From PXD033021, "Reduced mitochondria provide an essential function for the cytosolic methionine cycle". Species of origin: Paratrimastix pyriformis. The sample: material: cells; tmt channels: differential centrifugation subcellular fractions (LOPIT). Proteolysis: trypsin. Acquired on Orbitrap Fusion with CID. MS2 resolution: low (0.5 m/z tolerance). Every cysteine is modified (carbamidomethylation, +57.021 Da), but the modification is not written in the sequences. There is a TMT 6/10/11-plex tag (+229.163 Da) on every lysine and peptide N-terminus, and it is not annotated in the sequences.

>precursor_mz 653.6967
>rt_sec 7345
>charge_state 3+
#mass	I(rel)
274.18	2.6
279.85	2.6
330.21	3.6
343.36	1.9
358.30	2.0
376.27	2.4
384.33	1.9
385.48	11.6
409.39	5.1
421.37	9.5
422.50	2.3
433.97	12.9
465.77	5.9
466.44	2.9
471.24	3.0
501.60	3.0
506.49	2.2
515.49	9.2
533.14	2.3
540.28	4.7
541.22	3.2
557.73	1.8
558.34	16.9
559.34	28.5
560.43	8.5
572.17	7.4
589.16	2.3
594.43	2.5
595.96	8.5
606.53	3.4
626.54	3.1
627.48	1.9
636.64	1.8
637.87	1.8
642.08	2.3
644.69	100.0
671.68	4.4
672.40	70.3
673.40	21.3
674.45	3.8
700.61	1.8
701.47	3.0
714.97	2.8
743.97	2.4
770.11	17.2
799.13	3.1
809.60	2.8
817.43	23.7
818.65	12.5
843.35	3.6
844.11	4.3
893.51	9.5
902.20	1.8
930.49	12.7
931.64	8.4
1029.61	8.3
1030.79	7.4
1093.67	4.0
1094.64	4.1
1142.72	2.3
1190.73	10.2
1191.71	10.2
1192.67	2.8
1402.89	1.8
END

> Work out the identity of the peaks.
274.18  y2
279.85  y4++
343.36  b1
385.48  b5++
409.39  y6++
421.37  y3
422.50  y3 iso1
433.97  b6++
465.77  y7++
506.49  b7-H2O++
515.49  b7++
540.28  y4-H2O
558.34  y4
559.34  b3
560.43  b3 iso1
595.96  y9++
644.69  y10++
672.40  b4
673.40  b4 iso1
770.11  b11++
817.43  y6
930.49  y7
931.64  y7 iso1
1029.61  b7
1093.67  y8
1142.72  b8
1190.73  y9

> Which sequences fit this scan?
ISELPPYLCVHFVR (very high)

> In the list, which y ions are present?
y2, y3, y4, y6, y7, y8, y9 and y10.

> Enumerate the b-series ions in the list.
b1, b3, b4, b5, b6, b7, b8 and b11.

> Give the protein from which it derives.
ubiquitinyl hydrolase 1 (PAPYR_3697, A0ABQ8UU85), residues 339 to 352.

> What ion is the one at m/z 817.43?
For m/z 817.43, the assignment is y6: the last 6 residues (CVHFVR), charge 1+.